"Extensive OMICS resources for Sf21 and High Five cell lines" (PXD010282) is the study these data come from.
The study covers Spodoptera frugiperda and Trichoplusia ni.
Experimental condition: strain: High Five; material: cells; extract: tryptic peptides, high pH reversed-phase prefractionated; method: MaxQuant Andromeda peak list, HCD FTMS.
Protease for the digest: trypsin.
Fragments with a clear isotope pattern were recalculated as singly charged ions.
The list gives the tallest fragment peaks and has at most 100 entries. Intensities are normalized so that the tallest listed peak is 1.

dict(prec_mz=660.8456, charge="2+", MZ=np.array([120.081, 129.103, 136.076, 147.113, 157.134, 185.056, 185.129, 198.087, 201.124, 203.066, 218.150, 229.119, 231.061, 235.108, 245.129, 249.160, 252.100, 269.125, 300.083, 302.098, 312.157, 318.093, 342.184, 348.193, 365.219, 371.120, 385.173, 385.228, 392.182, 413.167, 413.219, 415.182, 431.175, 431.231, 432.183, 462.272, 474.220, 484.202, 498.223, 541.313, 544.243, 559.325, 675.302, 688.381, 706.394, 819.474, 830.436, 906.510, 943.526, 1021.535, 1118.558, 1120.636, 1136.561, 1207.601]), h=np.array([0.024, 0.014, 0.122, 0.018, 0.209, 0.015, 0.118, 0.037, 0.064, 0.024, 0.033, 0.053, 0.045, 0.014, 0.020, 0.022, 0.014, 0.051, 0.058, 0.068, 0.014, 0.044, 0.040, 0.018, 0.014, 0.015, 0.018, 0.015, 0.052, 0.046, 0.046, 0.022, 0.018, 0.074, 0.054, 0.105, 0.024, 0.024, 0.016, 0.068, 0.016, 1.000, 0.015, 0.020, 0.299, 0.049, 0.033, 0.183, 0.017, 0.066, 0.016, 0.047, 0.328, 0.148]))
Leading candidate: LAN[Deamidated]DSLFPPFAK [99%]
Mods: deamidation on N3
Formula: C63H93N13O18
Calculated monoisotopic mass: 1319.6762 Da
Bonds covered: 11 of 11
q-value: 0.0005
From protein: Eukaryotic translation initiation factor 4 gamma 3 isoform X1 (LOC113495640, A0A7E5VPR5)
Taxon: Trichoplusia ni
Neutral mass: 1319.677 Da
Stretches of unproven order: none
Matched peaks:
mz,ion
120.081,Imm-F
129.103,y_1-H2O
147.113,y_1
157.134,a_2
185.056,internal DS-H2O
185.129,b_2
201.124,y_2-NH3
203.066,internal DS
218.150,y_2
231.061,internal N[Deamidated]D
245.129,internal FP
300.083,internal N[Deamidated]DS-H2O
302.098,internal AN[Deamidated]D
318.093,internal N[Deamidated]DS
342.184,internal FPP
348.193,y_3-NH3
365.219,y_3
413.219,internal PPFA
415.182,b_4
431.175,internal N[Deamidated]DSL
462.272,y_4
484.202,b_5-H2O
559.325,y_5
706.394,y_6
819.474,y_7
906.510,y_8
1021.535,y_9
1118.558,y_10-H2O
1136.561,y_10
1207.601,y_11